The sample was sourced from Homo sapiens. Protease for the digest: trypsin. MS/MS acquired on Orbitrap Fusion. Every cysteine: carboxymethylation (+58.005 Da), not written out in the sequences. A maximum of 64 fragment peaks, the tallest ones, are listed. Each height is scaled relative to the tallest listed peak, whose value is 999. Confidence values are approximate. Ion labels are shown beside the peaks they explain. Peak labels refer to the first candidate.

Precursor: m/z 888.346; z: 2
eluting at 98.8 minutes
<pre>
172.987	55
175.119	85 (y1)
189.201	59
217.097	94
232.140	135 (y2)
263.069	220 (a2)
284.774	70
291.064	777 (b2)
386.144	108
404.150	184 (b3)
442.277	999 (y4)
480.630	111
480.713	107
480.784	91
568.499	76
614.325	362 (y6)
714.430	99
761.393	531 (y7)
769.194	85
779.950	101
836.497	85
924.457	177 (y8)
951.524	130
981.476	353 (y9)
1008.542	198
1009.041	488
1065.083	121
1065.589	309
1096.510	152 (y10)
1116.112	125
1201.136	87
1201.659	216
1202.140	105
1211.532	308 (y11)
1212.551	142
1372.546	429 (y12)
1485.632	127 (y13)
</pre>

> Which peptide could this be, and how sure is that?
- CELCDDGYFGDPLGR | 99%

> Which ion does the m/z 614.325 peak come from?
The m/z 614.325 peak is y6, meaning the last 6 residues (GDPLGR), charge 1+.